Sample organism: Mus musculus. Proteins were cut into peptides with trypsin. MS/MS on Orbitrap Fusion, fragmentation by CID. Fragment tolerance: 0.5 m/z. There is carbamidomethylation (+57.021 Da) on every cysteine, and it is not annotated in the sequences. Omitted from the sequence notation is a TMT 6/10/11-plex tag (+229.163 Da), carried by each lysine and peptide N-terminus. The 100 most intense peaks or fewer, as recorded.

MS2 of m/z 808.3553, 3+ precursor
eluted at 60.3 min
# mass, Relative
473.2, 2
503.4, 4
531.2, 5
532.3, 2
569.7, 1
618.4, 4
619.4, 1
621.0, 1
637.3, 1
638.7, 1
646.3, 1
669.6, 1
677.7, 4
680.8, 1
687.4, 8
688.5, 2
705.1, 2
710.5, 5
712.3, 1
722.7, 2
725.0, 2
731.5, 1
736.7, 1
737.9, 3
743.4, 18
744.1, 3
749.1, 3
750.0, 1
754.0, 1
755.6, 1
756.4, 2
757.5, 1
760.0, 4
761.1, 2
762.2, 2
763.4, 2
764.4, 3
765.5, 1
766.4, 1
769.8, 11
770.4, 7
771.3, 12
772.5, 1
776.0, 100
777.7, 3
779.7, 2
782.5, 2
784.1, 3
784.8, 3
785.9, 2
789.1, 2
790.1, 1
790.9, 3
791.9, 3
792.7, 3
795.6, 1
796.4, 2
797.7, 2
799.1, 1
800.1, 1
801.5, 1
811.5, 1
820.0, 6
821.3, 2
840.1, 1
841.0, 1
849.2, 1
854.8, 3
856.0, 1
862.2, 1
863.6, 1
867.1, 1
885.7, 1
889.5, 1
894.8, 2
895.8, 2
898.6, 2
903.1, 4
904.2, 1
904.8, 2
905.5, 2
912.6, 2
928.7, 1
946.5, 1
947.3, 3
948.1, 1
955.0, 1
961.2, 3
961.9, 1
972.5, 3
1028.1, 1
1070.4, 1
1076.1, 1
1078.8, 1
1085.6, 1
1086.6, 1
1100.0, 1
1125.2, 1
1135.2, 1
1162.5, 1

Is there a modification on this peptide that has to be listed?
Yes, as follows: phosphorylation on S5 and phosphorylation on S9.

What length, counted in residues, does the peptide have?
It has 16 residues.

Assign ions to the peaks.
531.2 (y4) | 771.3 (y10^2+) | 820.0 (y11^2+ +P) | 961.2 (y13^2+ +DS(+79.97)) | 503.4 (b3 +GTD) | 618.4 (b4 +D) | 972.5 (y8-H3PO4) | 687.4 (b5-H3PO4) | 776.0 (prec-H3PO4^3+) | 619.4 (b4 iso1) | 688.5 (b5-H3PO4 iso1)

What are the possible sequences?
- GTDDS(+79.97)PKNS(+79.97)QEDLQDR (confidence 99%)